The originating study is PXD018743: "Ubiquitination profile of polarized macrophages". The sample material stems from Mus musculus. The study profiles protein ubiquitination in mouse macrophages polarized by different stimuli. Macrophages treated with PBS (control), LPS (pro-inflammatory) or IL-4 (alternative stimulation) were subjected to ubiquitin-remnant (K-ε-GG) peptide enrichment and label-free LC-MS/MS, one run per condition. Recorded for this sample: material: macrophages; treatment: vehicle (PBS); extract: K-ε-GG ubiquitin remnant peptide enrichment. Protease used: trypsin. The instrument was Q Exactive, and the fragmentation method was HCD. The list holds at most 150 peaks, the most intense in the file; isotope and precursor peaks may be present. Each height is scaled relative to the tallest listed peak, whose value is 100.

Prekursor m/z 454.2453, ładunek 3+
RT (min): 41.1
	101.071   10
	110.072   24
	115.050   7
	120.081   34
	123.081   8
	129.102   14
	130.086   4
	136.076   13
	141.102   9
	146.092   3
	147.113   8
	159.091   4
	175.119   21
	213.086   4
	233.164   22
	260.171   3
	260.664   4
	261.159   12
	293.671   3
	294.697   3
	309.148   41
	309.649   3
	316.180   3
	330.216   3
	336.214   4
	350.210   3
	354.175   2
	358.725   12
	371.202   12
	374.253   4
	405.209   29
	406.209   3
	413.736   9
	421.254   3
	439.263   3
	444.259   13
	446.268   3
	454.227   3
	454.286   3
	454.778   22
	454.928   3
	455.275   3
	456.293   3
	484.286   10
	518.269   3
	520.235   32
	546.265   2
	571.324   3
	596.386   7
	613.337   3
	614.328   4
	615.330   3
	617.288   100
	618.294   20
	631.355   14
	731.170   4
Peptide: LFK[GG]QLPDTER
Reliability: near certain, 99%
Mods: a diglycine remnant of ubiquitin on K3
Formula: C60H97N17O19
Calculated monoisotopic mass: 1359.7147 Da
Error: -0.4 ppm
Share of listed intensity explained: 64%
Organism: Mus musculus
Neutral mass: 1359.714 Da
Annotated peaks: 101.071 imm. Q, 120.081 imm. F, 175.119 y1, 213.086 PD internal, 233.164 a2, 261.159 b2, 309.148 y5++, 309.649 y5++ isotope, 316.180 b4++, 371.202 K[GG]Q internal, 405.209 y3, 406.209 y3 isotope, 421.254 b6++, 454.227 QLPD internal, 484.286 K[GG]QL internal, 518.269 FK[GG]Q internal, 520.235 y4, 614.328 b4-NH3, 615.330 b4-NH3 isotope, 617.288 y5, 618.294 y5 isotope, 631.355 b4